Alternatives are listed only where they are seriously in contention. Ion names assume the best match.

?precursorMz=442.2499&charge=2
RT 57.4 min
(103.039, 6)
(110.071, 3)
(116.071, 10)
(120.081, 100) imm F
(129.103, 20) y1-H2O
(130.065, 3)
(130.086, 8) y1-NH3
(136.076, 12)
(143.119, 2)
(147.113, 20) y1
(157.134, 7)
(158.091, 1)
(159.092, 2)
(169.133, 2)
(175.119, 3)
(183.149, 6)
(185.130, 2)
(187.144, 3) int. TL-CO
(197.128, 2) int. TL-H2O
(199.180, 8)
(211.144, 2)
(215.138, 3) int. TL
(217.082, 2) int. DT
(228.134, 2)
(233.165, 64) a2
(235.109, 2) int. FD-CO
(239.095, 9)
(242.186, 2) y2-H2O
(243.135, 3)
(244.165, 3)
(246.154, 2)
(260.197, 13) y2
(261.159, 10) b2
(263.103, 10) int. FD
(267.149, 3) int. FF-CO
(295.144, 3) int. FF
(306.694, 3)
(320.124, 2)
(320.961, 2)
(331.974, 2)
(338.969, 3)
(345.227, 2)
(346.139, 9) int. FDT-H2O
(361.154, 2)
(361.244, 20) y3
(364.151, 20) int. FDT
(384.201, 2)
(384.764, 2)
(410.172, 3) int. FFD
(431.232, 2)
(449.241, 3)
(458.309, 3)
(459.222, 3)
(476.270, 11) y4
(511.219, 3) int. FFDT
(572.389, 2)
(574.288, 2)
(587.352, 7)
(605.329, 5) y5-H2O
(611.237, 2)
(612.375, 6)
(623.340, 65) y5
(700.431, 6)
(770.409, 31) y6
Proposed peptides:
  LFFDTLK	high
Molecular formula: C44H66N8O11 | Calculated mass: 882.4851 Da | Precursor error: +0.2 ppm | Explained intensity: 75% | Bonds covered: 6 of 6 | Species: Felis catus | Precursor neutral mass: 882.485 Da | Peptide ends: one end was not made by the enzyme | Order taken from the database: none

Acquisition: The sample is from Felis catus. Experimental condition: strain: domestic short hair; material: kidney; health: AA amyloidosis with renal failure; setting: animal shelter. Digestion of the proteins employed trypsin. Fragmentation by HCD; spectra measured on Q Exactive.